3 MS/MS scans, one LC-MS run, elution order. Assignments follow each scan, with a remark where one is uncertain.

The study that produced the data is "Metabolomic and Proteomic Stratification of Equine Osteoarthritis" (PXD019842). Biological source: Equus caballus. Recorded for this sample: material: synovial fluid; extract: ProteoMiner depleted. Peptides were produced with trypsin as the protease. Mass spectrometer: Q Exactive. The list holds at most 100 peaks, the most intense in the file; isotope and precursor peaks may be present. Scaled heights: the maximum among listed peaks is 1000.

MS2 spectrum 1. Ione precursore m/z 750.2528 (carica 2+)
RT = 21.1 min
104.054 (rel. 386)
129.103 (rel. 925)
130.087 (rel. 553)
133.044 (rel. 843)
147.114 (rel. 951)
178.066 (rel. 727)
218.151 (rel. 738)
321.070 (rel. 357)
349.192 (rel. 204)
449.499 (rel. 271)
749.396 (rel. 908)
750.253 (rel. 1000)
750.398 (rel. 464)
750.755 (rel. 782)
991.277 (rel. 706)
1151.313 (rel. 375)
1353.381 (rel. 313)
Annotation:
147.11,y1
218.15,y2
349.19,y3
321.07,b2
991.28,b8
1151.31,b9
1353.38,b11
129.10,y1-H2O
130.09,y1-NH3
133.04,a1
750.25,precursor²⁺
104.05,Imm-M
750.76,precursor²⁺ iso1
Candidates, best first:
1. C[Carbamidomethyl]C[Carbamidomethyl]ESTSEDC[Carbamidomethyl]MAK, carrying a sodium ion in place of a proton (+21.982 Da) at an undetermined site [tentative, 40%]

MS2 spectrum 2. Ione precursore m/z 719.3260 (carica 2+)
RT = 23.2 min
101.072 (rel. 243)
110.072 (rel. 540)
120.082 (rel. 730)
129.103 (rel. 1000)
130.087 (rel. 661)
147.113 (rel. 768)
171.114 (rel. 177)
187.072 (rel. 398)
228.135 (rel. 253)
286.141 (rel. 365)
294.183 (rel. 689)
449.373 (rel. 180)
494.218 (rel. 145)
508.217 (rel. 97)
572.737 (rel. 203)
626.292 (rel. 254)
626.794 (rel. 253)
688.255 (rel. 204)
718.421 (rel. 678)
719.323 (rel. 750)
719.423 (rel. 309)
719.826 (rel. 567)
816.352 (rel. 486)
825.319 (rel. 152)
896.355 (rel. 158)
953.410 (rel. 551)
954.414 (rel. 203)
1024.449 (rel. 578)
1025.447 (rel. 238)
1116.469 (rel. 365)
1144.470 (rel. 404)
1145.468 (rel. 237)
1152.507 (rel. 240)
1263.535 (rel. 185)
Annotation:
147.11,y1
294.18,y2
816.35,y7
953.41,y8
1024.45,y9
1152.51,y10
626.29,y11²⁺
187.07,b2
286.14,b3
508.22,b10²⁺
1144.47,b11
572.74,b11²⁺
129.10,y1-H2O
130.09,y1-NH3
1116.47,a11
719.32,precursor²⁺
228.14,internal VQ
101.07,Imm-Q
110.07,Imm-H
120.08,Imm-F
626.79,y11²⁺ iso1
719.83,precursor²⁺ iso1
954.41,y8 iso1
1025.45,y9 iso1
1145.47,b11 iso1
Candidates, best first:
1. ADVQAHGEGQEFK plus a sodium ion in place of a proton (+21.982 Da), site not determined [good, 90%]

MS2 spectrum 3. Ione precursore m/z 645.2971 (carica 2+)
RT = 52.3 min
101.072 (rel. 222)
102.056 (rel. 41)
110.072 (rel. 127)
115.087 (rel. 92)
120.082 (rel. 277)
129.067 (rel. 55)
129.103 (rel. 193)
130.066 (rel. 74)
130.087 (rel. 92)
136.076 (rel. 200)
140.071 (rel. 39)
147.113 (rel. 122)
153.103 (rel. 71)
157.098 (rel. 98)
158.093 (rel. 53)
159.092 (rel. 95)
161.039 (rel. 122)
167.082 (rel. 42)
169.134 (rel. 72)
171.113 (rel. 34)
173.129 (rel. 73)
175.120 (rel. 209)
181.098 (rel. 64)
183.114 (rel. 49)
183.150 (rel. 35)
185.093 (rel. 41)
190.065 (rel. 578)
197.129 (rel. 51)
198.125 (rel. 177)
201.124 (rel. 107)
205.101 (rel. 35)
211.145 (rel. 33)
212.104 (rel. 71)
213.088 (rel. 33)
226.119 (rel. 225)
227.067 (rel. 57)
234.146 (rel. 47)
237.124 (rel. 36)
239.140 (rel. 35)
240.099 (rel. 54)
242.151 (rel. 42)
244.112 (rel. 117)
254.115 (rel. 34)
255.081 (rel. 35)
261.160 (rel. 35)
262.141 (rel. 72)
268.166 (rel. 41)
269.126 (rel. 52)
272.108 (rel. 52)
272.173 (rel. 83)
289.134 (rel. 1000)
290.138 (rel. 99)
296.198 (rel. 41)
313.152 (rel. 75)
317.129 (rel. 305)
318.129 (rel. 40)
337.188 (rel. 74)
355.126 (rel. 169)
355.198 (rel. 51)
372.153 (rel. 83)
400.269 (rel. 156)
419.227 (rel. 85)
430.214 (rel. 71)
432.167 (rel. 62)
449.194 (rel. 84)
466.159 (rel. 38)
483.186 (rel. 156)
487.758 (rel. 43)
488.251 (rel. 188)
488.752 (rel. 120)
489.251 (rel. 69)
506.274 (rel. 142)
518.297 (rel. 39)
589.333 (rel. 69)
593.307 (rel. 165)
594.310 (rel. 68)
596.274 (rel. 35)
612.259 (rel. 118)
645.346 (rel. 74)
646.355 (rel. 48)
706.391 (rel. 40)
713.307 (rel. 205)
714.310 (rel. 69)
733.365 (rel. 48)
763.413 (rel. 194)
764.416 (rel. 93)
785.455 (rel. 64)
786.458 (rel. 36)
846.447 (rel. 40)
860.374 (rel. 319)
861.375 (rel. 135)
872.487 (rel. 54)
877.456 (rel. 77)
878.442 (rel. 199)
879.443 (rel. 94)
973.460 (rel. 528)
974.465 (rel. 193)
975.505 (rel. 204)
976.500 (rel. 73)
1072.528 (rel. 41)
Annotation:
175.12,y1
449.19,y4
612.26,y5
713.31,y6
860.37,y7
973.46,y8
1072.53,y9
317.13,b2
430.21,b3
158.09,y1-NH3
432.17,y4-NH3
190.07,a1
289.13,a2
120.08,Imm-F
136.08,Imm-Y
290.14,a2 iso1
714.31,y6 iso1
861.38,y7 iso1
974.47,y8 iso1
Candidates, best first:
1. [Carbamidomethyl]-C[Carbamidomethyl]VLFTYGGC[Carbamidomethyl]R [fair, 75%]